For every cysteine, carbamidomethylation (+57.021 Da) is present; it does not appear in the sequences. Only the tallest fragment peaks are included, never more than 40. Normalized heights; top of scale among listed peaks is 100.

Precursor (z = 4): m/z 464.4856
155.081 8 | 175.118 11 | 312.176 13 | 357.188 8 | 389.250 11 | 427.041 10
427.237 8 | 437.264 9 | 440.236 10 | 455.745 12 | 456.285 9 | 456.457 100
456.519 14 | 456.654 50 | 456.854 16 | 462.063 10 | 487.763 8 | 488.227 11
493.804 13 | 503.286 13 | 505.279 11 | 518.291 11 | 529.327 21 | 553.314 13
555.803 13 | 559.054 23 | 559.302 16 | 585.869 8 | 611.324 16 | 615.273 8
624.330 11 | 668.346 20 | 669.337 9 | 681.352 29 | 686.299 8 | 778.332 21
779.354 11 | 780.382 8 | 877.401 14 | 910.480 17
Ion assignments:
175.118,y1 +R
312.176,y2 +H
440.236,y3 +Q
553.314,y4 +L
668.346,y5 +D
910.480,y6 +K(+114.04)
455.745,y6++
505.279,y7++ +V
555.803,y8++ +T
357.188,b2 +K(+114.04)N
488.227,b3 +M
611.324,y9-NH3++
Candidates: {"K(+114.04)NMEQTVK(+114.04)DLQHR": "90%"}
Theoretical neutral mass: 1853.9166 Da; Precursor mass error: -1.8 ppm; Share of listed intensity explained: 24%; Cleavages seen: 10 of 12; Measured neutral mass: 1853.913 Da

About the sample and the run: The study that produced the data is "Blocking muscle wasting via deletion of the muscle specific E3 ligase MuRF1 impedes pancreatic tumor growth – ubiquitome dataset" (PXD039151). This sample is of Mus musculus origin. Conditions of this sample: material: tibialis anterior muscle (pooled); extract: diGly (K-ε-GG) ubiquitin remnant peptide enrichment. Digestion enzyme: trypsin. Mass spectrometer: Orbitrap Fusion Lumos. Fragmentation method: HCD.